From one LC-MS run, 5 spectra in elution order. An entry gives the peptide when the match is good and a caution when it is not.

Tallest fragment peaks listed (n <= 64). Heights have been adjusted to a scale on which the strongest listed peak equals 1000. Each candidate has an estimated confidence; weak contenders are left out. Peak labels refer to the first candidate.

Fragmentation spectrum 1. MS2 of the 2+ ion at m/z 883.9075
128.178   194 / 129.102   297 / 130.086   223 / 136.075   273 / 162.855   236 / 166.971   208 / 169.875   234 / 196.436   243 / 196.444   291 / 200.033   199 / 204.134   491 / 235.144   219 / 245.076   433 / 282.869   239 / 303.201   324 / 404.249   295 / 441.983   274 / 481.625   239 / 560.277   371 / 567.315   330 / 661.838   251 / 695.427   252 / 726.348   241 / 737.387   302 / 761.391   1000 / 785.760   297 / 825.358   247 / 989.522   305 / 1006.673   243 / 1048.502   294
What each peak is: 129.10 (y1-H2O) | 130.09 (y1-NH3) | 136.08 (Imm-Y) | 204.13 (y2) | 245.08 (b2) | 303.20 (y3) | 404.25 (y4) | 567.32 (y5) | 726.35 (y13 2+) | 761.39 (y7)
Rank 1: EDAAN[+0.9840]NYARGHYTVGK [weak, 45%] / EDAANN[+0.9840]YARGHYTVGK [very weak, 35%]

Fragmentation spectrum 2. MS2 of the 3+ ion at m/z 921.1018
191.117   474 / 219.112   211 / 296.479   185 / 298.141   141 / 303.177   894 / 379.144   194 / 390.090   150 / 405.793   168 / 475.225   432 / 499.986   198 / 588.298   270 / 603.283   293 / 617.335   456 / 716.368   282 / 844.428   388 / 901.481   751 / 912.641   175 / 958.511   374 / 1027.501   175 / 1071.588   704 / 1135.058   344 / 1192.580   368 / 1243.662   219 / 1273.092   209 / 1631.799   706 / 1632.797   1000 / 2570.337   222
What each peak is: 191.12 (a2) | 219.11 (b2) | 303.18 (y2) | 379.14 (b3) | 475.23 (y4) | 603.28 (y5) | 716.37 (y6) | 844.43 (y7) | 1631.80 (y14) | 1632.80 (y14 13C)
Rank 1: FAC[+57.0215]N[+0.9840]GTVIEHPEYGEVIQLQGDQR [moderate, 80%]

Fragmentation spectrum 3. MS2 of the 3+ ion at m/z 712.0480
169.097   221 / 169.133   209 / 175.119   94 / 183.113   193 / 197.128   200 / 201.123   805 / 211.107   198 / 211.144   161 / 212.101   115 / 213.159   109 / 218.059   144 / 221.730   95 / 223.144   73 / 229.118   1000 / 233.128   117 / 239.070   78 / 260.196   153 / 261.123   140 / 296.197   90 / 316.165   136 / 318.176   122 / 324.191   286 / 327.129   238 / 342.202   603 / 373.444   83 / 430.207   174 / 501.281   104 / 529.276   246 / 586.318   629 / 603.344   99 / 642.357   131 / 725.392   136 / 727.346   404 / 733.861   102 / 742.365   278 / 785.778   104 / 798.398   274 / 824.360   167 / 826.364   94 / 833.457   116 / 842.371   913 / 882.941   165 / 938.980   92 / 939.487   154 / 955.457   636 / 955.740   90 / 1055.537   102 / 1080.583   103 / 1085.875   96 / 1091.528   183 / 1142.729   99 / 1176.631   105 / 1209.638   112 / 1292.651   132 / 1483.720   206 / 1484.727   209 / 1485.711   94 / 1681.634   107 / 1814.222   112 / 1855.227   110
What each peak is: 169.10 (int PA) | 169.13 (int PV-CO) | 197.13 (int PV) | 201.12 (a2) | 211.11 (b2-H2O) | 211.14 (int LP) | 213.16 (int VI) | 229.12 (b2) | 316.17 (int PAF) | 318.18 (y3) | 324.19 (b3-H2O) | 342.20 (b3) | 430.21 (int PAFN) | 529.28 (int PAFNV) | 642.36 (int PAFNVI) | 727.35 (y8) | 742.37 (y15 2+) | 824.36 (y9-H2O) | 842.37 (y9) | 955.46 (y10) | 1483.72 (y15) | 1484.73 (y15 13C)
Rank 1: EVILPVPAFNVIN[+0.9840]GGSHAGNK [strong, 90%]
Elemental formula: C96H152N26O29
Share of listed intensity explained: 59%

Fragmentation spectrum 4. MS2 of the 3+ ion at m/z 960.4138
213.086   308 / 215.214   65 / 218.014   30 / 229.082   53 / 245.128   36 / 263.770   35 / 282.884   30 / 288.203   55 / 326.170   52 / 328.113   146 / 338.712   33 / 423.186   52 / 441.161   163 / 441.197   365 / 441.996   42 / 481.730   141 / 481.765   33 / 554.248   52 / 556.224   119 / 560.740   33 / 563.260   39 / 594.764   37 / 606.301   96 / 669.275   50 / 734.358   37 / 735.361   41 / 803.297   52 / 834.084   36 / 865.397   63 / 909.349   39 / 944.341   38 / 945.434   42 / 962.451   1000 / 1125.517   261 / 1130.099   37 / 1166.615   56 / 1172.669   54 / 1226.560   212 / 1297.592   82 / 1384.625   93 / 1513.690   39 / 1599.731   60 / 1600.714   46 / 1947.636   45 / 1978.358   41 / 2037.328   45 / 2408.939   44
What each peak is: 288.20 (y2) | 423.19 (int SATY) | 481.73 (y8 2+) | 563.26 (y9 2+) | 606.30 (y5) | 734.36 (y6) | 735.36 (y6 13C) | 865.40 (y7) | 945.43 (y8-NH3) | 962.45 (y8) | 1125.52 (y9) | 1226.56 (y10) | 1297.59 (y11) | 1384.63 (y12)
Rank 1: MADAELDFQ[+0.9840]TGDAGASATYPMQC[+57.0215]SALR picked at isotope +1 [moderate, 70%] / MADAELDFQTGDAGASATYPMQC[+57.0215]SALR picked at isotope +2 [very weak, 15%]
Deamidation and a 13C precursor both add about 1 Da.
Species: Sparus aurata

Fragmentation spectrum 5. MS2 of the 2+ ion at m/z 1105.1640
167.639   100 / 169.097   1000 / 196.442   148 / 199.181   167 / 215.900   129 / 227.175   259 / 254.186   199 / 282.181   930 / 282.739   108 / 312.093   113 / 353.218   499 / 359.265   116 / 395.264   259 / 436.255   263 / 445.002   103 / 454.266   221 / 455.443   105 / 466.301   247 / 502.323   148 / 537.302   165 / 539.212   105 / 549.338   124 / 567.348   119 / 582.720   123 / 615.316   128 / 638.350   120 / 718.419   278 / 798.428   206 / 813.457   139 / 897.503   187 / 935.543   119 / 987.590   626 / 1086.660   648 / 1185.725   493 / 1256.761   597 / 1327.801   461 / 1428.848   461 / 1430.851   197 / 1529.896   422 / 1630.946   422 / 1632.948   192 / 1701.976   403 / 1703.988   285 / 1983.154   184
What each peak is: 169.10 (int PA) | 199.18 (a2) | 227.18 (b2) | 282.18 (int IPA) | 353.22 (int PAIA) | 395.26 (b4) | 454.27 (int PAIAT) | 502.32 (y4) | 718.42 (y6) | 987.59 (y9) | 1086.66 (y10) | 1185.73 (y11) | 1256.76 (y12) | 1327.80 (y13) | 1428.85 (y14) | 1529.90 (y15) | 1630.95 (y16) | 1701.98 (y17) | 1983.15 (y20)
Rank 1: IIPAIATTTAAVVGLVCLELIK [very strong, 99%]
Elemental formula: C102H181N23O28S
Share of listed intensity explained: 69%
Species: Sparus aurata

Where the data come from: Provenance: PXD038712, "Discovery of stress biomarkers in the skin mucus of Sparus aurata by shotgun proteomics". The sample was prepared from Sparus aurata. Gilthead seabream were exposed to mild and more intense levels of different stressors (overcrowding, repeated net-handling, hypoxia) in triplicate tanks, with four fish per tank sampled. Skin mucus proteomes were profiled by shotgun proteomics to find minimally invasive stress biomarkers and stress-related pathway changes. Experimental condition: material: skin mucus; treatment: hypoxia. Proteins were digested with trypsin. The data come from Q Exactive.